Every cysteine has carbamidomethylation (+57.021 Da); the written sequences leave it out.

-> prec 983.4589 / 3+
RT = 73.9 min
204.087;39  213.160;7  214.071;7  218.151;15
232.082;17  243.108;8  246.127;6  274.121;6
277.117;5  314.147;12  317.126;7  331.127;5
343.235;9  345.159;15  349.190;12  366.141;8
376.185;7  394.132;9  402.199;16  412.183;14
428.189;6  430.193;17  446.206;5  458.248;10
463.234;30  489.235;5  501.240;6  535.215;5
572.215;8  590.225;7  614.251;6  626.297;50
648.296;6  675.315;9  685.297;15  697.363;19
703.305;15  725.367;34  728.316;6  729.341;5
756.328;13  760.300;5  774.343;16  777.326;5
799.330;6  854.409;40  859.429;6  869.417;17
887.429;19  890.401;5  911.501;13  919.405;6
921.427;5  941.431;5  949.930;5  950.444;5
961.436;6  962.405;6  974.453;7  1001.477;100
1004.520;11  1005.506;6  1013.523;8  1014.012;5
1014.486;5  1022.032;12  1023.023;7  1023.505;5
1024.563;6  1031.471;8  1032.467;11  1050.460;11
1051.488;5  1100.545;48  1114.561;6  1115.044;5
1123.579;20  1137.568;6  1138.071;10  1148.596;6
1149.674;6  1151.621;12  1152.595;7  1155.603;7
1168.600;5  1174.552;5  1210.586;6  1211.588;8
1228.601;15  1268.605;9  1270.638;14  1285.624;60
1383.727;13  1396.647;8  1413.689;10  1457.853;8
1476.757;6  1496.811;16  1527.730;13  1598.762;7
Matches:
- GTDGVCIALYGDGAANQGQVFEVYNMAK - high
PTMs: only the fixed ones
Elemental formula: C127H194N34O43S2
Bond coverage: 21 of 27
Source protein: Pyruvate dehydrogenase E1 component subunit alpha (PSYICH_LOCUS2013, A0A9P0CGI7)
Location: 184-211
What each peak is: 218.15 is y2 | 349.19 is y3 | 463.23 is y4 | 626.30 is y5 | 725.37 is y6 | 854.41 is y7 | 1001.48 is y8 | 501.24 is y8^2 | 1100.55 is y9 | 1228.60 is y10 | 1285.62 is y11 | 1413.69 is y12 | 1527.73 is y13 | 1598.76 is y14 | 921.43 is y17^2 | 949.93 is y18^2 | 1031.47 is y19^2 | 331.13 is b4 | 430.19 is b5 | 590.23 is b6 | 703.31 is b7 | 774.34 is b8 | 887.43 is b9 | 446.21 is y4-NH3 | 1210.59 is y10-H2O | 1211.59 is y10-NH3 | 1268.61 is y11-NH3 | 1396.65 is y12-NH3 | 941.43 is y18-NH3^2 | 412.18 is b5-H2O | 572.22 is b6-H2O | 685.30 is b7-H2O | 756.33 is b8-H2O | 869.42 is b9-H2O | 402.20 is a5 | 675.32 is a7 | 859.43 is a9 | 243.11 is NQ internal | 246.13 is CI-CO internal | 274.12 is CI internal | 277.12 is FE internal | 314.15 is ANQ internal | 317.13 is GVC internal | 345.16 is CIA internal | 376.19 is VFE internal | 428.19 is NQGQ internal

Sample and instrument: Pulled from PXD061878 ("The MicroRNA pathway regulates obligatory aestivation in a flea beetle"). organism=Psylliodes chrysocephalus. Digestion was done with trypsin. Acquisition: HCD on Q Exactive.